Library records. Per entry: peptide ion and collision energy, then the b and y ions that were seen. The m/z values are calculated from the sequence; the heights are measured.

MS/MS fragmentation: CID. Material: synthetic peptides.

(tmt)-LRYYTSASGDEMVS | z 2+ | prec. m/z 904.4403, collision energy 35
343.2543 (1) <b1> | 499.3554 (1) <b2> | 542.8030 (2) <b7 2+> | 586.3191 (2) <b8 2+> | 614.8298 (2) <b9 2+>
672.3433 (80) <b10 2+> | 736.8646 (92) <b11 2+> | 802.3848 (100) <b12 2+> | 825.4821 (3) <b4> | 851.9190 (81) <b13 2+>
882.3510 (2) <y9> | 926.5297 (1) <b5> | 1013.5618 (1) <b6> | 1084.5989 (4) <b7> | 1171.6309 (3) <b8>
1228.6523 (1) <b9> | 1343.6793 (3) <b10> | 1472.7219 (4) <b11> | 1603.7623 (4) <b12>

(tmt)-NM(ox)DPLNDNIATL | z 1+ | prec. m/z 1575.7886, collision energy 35
491.2485 (2) <b2> | 606.2755 (83) <b3> | 703.3282 (2) <b4> | 816.4123 (9) <b5> | 930.4553 (12) <b6>
970.5204 (39) <y9> | 1045.4822 (100) <b7> | 1085.5474 (3) <y10> | 1159.5251 (38) <b8> | 1232.5828 (2) <y11>
1272.6091 (64) <b9> | 1343.6462 (49) <b10> | 1444.6940 (34) <b11>

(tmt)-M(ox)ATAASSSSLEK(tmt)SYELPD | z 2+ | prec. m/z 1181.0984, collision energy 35
620.3275 (2) <b4> | 691.3646 (2) <b5> | 778.3967 (2) <b6> | 819.9423 (5) <b12 2+> | 863.4583 (2) <b13 2+>
871.4383 (2) <y14 2+> | 944.9900 (5) <b14 2+> | 952.4607 (5) <b8> | 957.4807 (2) <y16 2+> | 1009.5112 (60) <b15 2+>
1039.4928 (2) <b9> | 1066.0533 (100) <b16 2+> | 1080.5775 (9) <y7> | 1114.5797 (21) <b17 2+> | 1152.5768 (9) <b10>
1209.6200 (2) <y8> | 1281.6194 (5) <b11> | 1496.7682 (2) <y11> | 1583.8002 (2) <y12> | 1670.8323 (2) <y13>

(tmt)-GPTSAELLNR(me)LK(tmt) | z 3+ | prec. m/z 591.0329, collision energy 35
188.6415 (2) <y1 2+> | 287.1917 (7) <b1> | 330.2419 (2) <y3 2+> | 376.2757 (42) <y1> | 387.2634 (3) <y4 2+>
443.8054 (4) <y5 2+> | 485.2921 (6) <b3> | 489.3598 (50) <y2> | 500.3474 (100) <y6 2+> | 564.8687 (4) <y7 2+>
572.3242 (19) <b4> | 600.3873 (4) <y8 2+> | 641.8694 (15) <b10 2+> | 643.3613 (26) <b5> | 694.4271 (5) <y10 2+>
698.4115 (16) <b11 2+> | 742.9536 (34) <y11 2+> | 772.4039 (86) <b6> | 773.5195 (32) <y4> | 885.4879 (30) <b7>
886.6036 (16) <y5> | 998.5720 (12) <b8> | 999.6876 (7) <y6> | 1112.6149 (9) <b9> | 1128.7302 (3) <y7>
1199.7673 (1) <y8>

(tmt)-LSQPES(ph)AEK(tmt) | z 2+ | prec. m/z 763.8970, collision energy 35
343.2543 (18) <b1> | 376.2757 (37) <y1> | 430.2863 (17) <b2> | 436.7018 (3) <y5 2+> | 485.2282 (3) <y6 2+>
505.3183 (14) <y2> | 549.2575 (1) <y7 2+> | 558.3448 (92) <b3> | 576.3555 (100) <y3> | 592.7735 (5) <y8 2+>
655.3976 (5) <b4> | 743.3538 (31) <y4> | 784.4402 (20) <b5> | 872.3964 (31) <y5> | 951.4386 (3) <b6>
969.4492 (43) <y6> | 1022.4757 (2) <b7> | 1151.5183 (12) <b8> | 1184.5398 (11) <y8>

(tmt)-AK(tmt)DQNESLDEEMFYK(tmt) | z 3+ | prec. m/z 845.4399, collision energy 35
301.2073 (16) <b1> | 329.7362 (2) <b2 2+> | 343.7074 (3) <y3 2+> | 376.2757 (26) <y1> | 387.2497 (32) <b3 2+>
451.2790 (2) <b4 2+> | 473.7489 (4) <y5 2+> | 508.3005 (14) <b5 2+> | 538.2702 (3) <y6 2+> | 539.3391 (35) <y2>
572.8218 (27) <b6 2+> | 595.7837 (2) <y7 2+> | 616.3378 (25) <b7 2+> | 652.3257 (4) <y8 2+> | 658.4652 (5) <b2>
672.8798 (15) <b8 2+> | 686.4075 (40) <y3> | 695.8417 (2) <y9 2+> | 730.3933 (100) <b9 2+> | 760.3630 (8) <y10 2+>
773.4922 (20) <b3> | 794.9146 (43) <b10 2+> | 817.4479 (54) <y4> | 859.4359 (54) <b11 2+> | 881.4138 (2) <y12 2+>
901.5507 (4) <b4> | 924.9561 (40) <b12 2+> | 938.9272 (1) <y13 2+> | 946.4905 (22) <y5> | 998.4904 (38) <b13 2+>
1015.5937 (9) <b5> | 1075.5332 (35) <y6> | 1080.0220 (18) <b14 2+> | 1117.5562 (30) <y14 2+> | 1144.6362 (5) <b6>
1190.5601 (44) <y7> | 1231.6683 (2) <b7> | 1303.6442 (7) <y8> | 1344.7523 (4) <b8> | 1390.6761 (8) <y9>
1459.7793 (7) <b9> | 1761.8203 (5) <y12>

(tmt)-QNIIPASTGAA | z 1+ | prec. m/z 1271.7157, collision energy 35
472.2717 (1) <b2> | 574.2831 (9) <y7> | 585.3558 (61) <b3> | 687.3672 (2) <y8> | 698.4398 (100) <b4>
795.4926 (4) <b5> | 866.5297 (15) <b6> | 953.5618 (16) <b7> | 1054.6094 (18) <b8> | 1111.6309 (35) <b9>
1182.6680 (59) <b10>

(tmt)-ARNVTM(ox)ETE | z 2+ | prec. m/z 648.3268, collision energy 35
249.1081 (11) <y2> | 301.2073 (2) <b1> | 335.7135 (5) <b4 2+> | 378.1507 (6) <y3> | 386.2374 (10) <b5 2+>
457.3084 (9) <b2> | 459.7551 (22) <b6 2+> | 498.2267 (9) <y8 2+> | 524.2764 (86) <b7 2+> | 525.1861 (18) <y4>
574.8002 (100) <b8 2+> | 626.2338 (100) <y5> | 670.4198 (11) <b4> | 725.3022 (1) <y6> | 771.4675 (7) <b5>
839.3452 (2) <y7> | 918.5029 (6) <b6> | 995.4462 (3) <y8> | 1047.5454 (8) <b7> | 1148.5931 (2) <b8>

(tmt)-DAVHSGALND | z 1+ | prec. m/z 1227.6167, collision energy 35
345.1971 (6) <b1> | 416.2343 (26) <b2> | 515.3027 (56) <b3> | 576.2624 (2) <y6> | 652.3616 (69) <b4>
713.3213 (44) <y7> | 739.3936 (44) <b5> | 796.4151 (36) <b6> | 812.3897 (7) <y8> | 867.4522 (98) <b7>
883.4268 (36) <y9> | 980.5363 (86) <b8> | 1094.5792 (100) <b9>

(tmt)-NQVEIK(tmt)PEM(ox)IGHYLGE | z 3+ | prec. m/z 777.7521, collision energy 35
472.2717 (3) <b2> | 481.2293 (4) <y4> | 571.3401 (5) <b3> | 585.8660 (80) <b6 2+> | 618.2882 (100) <y5>
634.3923 (1) <b7 2+> | 675.3097 (7) <y6> | 698.9136 (15) <b8 2+> | 700.3827 (16) <b4> | 759.8948 (3) <y11 2+>
788.3937 (1) <y7> | 813.4668 (5) <b5> | 816.4369 (8) <y12 2+> | 828.9734 (28) <b10 2+> | 857.4841 (44) <b11 2+>
880.9581 (3) <y13 2+> | 926.0135 (40) <b12 2+> | 930.4924 (1) <y14 2+> | 935.4291 (3) <y8> | 994.5217 (1) <y15 2+>
1007.5452 (5) <b13 2+> | 1161.5245 (12) <y10> | 1170.7247 (1) <b6>

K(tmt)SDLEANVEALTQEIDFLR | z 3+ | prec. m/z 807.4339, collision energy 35
288.2030 (5) <y2> | 337.2077 (2) <b4 2+> | 396.7162 (1) <y6 2+> | 435.2714 (23) <y3> | 437.2476 (4) <b6 2+>
445.2972 (5) <b2> | 494.2691 (23) <b7 2+> | 511.2693 (3) <y8 2+> | 543.8033 (42) <b8 2+> | 550.2984 (36) <y4>
560.3242 (5) <b3> | 567.8113 (3) <y9 2+> | 603.3299 (6) <y10 2+> | 608.3246 (62) <b9 2+> | 643.8431 (71) <b10 2+>
663.3824 (24) <y5> | 667.8512 (12) <y11 2+> | 673.4082 (6) <b4> | 700.3851 (62) <b11 2+> | 717.3854 (32) <y12 2+>
750.9090 (38) <b12 2+> | 774.4069 (46) <y13 2+> | 792.4250 (100) <y6> | 802.4508 (2) <b5> | 809.9254 (2) <y14 2+>
814.9383 (9) <b13 2+> | 873.4879 (10) <b6> | 874.4467 (6) <y15 2+> | 879.4596 (50) <b14 2+> | 920.4836 (26) <y7>
930.9887 (6) <y16 2+> | 936.0016 (57) <b15 2+> | 987.5308 (9) <b7> | 988.5022 (5) <y17 2+> | 993.5151 (51) <b16 2+>
1021.5313 (39) <y8> | 1032.0182 (5) <y18 2+> | 1067.0493 (32) <b17 2+> | 1086.5992 (14) <b8> | 1123.5913 (79) <b18 2+>
1134.6154 (20) <y9> | 1205.6525 (16) <y10> | 1215.6418 (5) <b9> | 1286.6790 (6) <b10> | 1334.6951 (11) <y11>
1399.7631 (3) <b11> | 1433.7634 (2) <y12> | 1500.8107 (1) <b12>